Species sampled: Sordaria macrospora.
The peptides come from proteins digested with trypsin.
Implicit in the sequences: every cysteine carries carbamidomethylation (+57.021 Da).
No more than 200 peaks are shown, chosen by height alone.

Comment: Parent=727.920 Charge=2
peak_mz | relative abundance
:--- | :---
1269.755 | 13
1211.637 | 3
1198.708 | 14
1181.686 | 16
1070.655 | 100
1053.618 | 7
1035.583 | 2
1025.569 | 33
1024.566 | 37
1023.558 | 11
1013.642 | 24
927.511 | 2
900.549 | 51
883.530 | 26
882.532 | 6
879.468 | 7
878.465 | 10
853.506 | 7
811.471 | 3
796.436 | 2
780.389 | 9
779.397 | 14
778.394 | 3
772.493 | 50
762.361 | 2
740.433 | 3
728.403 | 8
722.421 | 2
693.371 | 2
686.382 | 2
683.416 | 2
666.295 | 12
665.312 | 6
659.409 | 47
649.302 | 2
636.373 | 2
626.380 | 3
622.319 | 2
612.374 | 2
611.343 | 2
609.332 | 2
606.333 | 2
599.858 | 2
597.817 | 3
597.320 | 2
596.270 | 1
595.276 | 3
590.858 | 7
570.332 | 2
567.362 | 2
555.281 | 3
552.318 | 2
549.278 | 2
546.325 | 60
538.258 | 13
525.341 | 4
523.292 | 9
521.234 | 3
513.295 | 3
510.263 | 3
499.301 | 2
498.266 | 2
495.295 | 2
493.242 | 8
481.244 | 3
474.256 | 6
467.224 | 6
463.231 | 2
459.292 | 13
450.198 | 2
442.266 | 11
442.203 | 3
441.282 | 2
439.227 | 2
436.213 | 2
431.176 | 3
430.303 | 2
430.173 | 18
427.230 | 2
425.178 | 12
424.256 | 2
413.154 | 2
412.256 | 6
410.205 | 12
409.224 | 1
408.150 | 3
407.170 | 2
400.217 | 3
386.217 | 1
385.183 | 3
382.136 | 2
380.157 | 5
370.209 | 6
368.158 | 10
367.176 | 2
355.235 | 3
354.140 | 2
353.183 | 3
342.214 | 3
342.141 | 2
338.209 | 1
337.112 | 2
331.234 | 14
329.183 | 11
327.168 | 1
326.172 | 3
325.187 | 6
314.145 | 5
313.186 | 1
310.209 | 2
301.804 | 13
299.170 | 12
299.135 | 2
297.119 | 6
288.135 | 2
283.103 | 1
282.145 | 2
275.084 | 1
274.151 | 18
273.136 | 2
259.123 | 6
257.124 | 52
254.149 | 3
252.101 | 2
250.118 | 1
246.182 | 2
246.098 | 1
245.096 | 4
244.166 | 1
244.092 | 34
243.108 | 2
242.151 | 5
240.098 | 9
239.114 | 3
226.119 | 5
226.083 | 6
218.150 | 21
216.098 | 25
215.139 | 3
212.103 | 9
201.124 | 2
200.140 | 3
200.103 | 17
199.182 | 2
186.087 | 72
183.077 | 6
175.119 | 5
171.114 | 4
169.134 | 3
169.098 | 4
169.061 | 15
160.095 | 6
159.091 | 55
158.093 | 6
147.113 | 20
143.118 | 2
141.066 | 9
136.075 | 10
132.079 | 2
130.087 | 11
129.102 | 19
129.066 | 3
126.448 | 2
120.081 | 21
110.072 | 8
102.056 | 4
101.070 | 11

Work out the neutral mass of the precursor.
The neutral mass is 1453.825 Da, from (m/z − 1.00728) × 2.

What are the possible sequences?
1) ANAQGLQLLSQLAK (confident, 99%)

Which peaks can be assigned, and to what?
101.070 is Q immonium | 129.102 is y1-H2O+ | 130.087 is y1-NH3+ | 143.118 is int(GL-CO) | 147.113 is y1+ | 158.093 is a2+ | 169.061 is b2-NH3+ | 171.114 is int(GL) | 186.087 is b2+ | 200.103 is int(AQ) | 200.140 is y2-H2O+ | 201.124 is y2-NH3+ | 216.098 is int(SQ) | 218.150 is y2+ | 239.114 is b3-H2O+ | 240.098 is b3-NH3+ | 242.151 is int(LQ) | 257.124 is b3+ | 299.170 is int(QGL) | 313.186 is int(QLA) | 314.145 is int(NAQ) | 329.183 is int(LSQ) | 331.234 is y3+ | 355.235 is int(LQL) | 367.176 is b4-H2O+ | 368.158 is b4-NH3+ | 370.209 is int(AQGL) | 385.183 is b4+ | 400.217 is int(SQLA) | 412.256 is int(GLQL) | 425.178 is b5-NH3+ | 427.230 is int(QGLQ) | 441.282 is y4-H2O+ | 442.203 is b5+ | 442.266 is y4-NH3+ | 459.292 is y4+ | 538.258 is b6-NH3+ | 546.325 is y5+ | 590.858 is y11-H2O++ | 599.858 is y11++ | 626.380 is y12-H2O++ | 659.409 is y6+ | 772.493 is y7+ | 779.397 is b8-NH3+ | 796.436 is b8+ | 882.532 is y8-H2O+ | 883.530 is y8-NH3+ | 900.549 is y8+ | 1013.642 is y9+ | 1070.655 is y10+ | 1181.686 is y11-NH3+ | 1198.708 is y11+ | 1269.755 is y12+
Probable second peptide in the scan: NEWPDLMHALVK (2+, m/z 726.87): 244.092 is b2+ | 246.182 is y2+ | 430.173 is b3+ | 430.303 is y4+ | 567.362 is y5+ | 1023.558 is y9+